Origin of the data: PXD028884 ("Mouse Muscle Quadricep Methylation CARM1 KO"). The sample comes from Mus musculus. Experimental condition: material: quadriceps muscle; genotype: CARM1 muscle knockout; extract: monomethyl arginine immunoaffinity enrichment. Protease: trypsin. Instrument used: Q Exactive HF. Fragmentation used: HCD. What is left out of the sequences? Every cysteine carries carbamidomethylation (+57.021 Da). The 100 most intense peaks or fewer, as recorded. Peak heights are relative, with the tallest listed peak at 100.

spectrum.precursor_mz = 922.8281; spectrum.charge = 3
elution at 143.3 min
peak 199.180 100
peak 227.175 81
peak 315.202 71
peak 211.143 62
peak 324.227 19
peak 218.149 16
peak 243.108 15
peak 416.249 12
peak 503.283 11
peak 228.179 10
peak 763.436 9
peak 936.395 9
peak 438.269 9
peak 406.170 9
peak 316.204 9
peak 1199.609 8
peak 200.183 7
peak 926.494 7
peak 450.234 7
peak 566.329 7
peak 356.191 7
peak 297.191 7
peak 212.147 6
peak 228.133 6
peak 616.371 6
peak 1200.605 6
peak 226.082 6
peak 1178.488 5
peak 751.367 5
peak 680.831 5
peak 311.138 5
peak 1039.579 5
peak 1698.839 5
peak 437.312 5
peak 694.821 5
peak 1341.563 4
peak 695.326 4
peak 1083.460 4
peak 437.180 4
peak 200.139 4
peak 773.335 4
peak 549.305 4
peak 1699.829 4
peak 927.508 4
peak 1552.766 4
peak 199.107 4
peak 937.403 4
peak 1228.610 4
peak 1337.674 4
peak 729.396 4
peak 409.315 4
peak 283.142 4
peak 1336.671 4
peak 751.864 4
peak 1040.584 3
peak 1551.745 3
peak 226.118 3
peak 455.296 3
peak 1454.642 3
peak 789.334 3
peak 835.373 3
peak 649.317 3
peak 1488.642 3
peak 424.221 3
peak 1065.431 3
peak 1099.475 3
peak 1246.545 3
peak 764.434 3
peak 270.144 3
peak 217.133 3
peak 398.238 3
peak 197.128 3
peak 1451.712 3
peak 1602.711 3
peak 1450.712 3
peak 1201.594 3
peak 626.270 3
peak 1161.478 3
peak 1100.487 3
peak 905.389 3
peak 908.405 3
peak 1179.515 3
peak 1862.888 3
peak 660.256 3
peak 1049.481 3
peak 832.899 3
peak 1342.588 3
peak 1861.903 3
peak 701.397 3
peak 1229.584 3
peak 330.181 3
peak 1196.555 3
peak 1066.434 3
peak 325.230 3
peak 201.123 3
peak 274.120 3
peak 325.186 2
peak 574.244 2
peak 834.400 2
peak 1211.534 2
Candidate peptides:
#1 ILLPLINQYFTNHCLYFLSTPAK (firm)
Modified residues: only the fixed ones
Elemental formula: C132H200N30O33S
Mass error: +0.4 ppm
Explained intensity: 76%
Backbone bonds with an ion: 16 of 22
Protein match: Ryanodine receptor 1 (Ryr1, E9PZQ0)
Taxon: Mus musculus
Stretches of unproven order: L3-P4, L5-Q8, A22-K23
What each peak is: a2 199.180, b2 227.175, y3 315.202, internal-LP 211.143, internal-LLP 324.227, y2 218.149, internal-NQ 243.108, y4 416.249, y5 503.283, b2 iso1 228.179, y7 763.436, internal-PLIN 438.269, internal-NQY 406.170, y3 iso1 316.204, y10 1199.609, a2 iso1 200.183, y8 926.494, internal-PLINQ 566.329, internal-INQ 356.191, y3-H2O 297.191, internal-LP iso1 212.147, internal-IN 228.133, y6 616.371, y10 iso1 1200.605, internal-YF 311.138, y9 1039.579, y14 1698.839, b4 437.312, y2-H2O 200.139, y14 iso1 1699.829, internal-TP 199.107, y11 iso1 1337.674, internal-PLINQY 729.396, a4 409.315, internal-YF-CO 283.142, y11 1336.671, y9 iso1 1040.584, y13 1551.745, internal-LYF 424.221, y7 iso1 764.434, internal-TPA 270.144, y4-H2O 398.238, y12 iso1 1451.712, y12 1450.712, y15 1861.903, internal-LLP iso1 325.230, y2-NH3 201.123, internal-CL 274.120, internal-HCLY 574.244